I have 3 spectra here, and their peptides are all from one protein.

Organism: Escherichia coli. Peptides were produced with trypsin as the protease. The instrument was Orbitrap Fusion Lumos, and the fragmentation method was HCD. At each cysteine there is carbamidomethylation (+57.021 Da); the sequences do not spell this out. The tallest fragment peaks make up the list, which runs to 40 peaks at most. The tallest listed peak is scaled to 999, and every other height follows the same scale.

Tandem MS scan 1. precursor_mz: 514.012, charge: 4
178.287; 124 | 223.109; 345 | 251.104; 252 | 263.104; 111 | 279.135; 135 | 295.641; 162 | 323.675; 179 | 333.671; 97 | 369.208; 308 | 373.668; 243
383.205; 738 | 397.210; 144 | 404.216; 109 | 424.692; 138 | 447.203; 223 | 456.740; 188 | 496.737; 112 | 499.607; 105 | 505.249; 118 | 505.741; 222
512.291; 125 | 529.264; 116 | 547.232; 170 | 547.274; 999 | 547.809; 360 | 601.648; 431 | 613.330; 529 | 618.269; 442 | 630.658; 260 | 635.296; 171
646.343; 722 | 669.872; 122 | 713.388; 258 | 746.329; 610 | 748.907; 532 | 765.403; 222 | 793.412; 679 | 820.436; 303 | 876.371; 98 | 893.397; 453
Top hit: YSYE[Methyl]ASLMALHDRDVIR (very likely, 90%)
Marked peaks:
223.11  a2
251.10  b2
499.61  y13^3
512.29  y8^2
547.81  y9^2
601.65  y15^3
613.33  y10^2
630.66  y16^3
669.87  y11^2
713.39  y12^2
748.91  y13^2
820.44  y14^2

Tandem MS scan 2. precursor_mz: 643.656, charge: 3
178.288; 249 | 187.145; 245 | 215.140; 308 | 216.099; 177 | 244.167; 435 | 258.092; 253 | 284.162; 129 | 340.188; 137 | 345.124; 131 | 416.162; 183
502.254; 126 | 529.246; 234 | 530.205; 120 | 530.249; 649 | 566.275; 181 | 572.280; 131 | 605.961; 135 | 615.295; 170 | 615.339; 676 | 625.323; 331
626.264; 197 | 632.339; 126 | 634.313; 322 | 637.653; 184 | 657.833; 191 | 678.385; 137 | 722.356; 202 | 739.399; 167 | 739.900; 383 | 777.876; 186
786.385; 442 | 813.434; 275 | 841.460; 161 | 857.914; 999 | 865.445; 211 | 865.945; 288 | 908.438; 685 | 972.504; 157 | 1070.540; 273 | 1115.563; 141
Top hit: ITE[Methyl]QEAQE[Methyl]MVDHLVMK (very likely, 90%)
Marked peaks:
187.15  a2
215.14  b2
340.19  b3-18
572.28  y14^3
605.96  y15^3
615.30  b5
637.65  precursor-18^3
657.83  y11^2
722.36  y12^2
777.88  y13-17^2
786.39  y13^2
841.46  y7
857.91  y14^2
908.44  y15^2
972.50  y8
1115.56  y9

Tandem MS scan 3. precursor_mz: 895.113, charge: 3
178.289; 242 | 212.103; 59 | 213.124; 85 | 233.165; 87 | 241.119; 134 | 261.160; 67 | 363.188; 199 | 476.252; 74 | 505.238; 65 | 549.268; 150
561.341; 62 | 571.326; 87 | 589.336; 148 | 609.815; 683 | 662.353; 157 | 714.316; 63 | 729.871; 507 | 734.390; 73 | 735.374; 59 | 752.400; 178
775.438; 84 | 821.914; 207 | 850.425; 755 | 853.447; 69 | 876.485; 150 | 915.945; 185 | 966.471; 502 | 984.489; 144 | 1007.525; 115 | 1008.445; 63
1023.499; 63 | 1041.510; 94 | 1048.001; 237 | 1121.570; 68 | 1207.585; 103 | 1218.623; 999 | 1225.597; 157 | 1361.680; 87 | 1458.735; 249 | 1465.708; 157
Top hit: FLNTLYTMGPSPE[Methyl]PNMTILWSEK (very likely, 90%)
Marked peaks:
212.10  internal-PN
213.12  internal-PE[Methyl]-28
233.17  a2
241.12  internal-PE[Methyl]
261.16  b2
363.19  y3
476.25  b4
549.27  y4
561.34  a5
571.33  b5-18
589.34  b5
609.82  y10^2
662.35  y5
729.87  y12^2
734.39  b6-18
735.37  b6-17
752.40  b6
775.44  y6
821.91  y14^2
850.43  y15^2
853.45  b7
876.49  y7
915.95  y16^2
966.47  y17^2
984.49  b8
1007.53  y8
1023.50  b9-18
1041.51  b9
1048.00  y18^2
1121.57  y9
1207.59  b11-18
1218.62  y10
1225.60  b11
1361.68  y11
1458.74  y12
1465.71  b13

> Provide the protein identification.
Formate acetyltransferase 1 (pflB, P09373).

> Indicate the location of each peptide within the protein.
ITEQEAQEMVDHLVMK (297-312), FLNTLYTMGPSPEPNMTILWSEK (357-379), YSYEASLMALHDRDVIR (505-521).

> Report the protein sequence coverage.
Coverage by residue: 56 of 760 (7%).